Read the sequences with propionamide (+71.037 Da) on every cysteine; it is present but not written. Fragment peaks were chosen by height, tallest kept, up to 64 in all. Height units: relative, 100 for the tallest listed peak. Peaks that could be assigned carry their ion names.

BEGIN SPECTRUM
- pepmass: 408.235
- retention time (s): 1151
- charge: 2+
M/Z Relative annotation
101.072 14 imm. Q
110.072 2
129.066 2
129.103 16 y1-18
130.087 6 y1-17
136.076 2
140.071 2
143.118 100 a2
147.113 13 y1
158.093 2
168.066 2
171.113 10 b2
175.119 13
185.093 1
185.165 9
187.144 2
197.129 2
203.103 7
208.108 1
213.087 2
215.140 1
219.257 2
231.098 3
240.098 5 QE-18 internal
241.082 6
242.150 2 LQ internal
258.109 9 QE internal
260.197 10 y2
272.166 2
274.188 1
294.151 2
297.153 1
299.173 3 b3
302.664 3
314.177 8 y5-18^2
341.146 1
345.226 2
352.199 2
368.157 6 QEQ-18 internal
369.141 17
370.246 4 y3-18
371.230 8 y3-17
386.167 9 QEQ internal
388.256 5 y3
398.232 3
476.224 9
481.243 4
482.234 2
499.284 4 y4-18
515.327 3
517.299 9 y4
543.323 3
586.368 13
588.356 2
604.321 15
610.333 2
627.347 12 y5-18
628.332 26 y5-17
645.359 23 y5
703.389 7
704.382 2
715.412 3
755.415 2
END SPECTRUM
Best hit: GLQEQLK
Chance of being right: 50%
Competing matches: GIQEQLK (50%)
Measured neutral mass: 814.455 Da

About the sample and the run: Cleavage enzyme: trypsin. The instrument in this experiment was Q Exactive.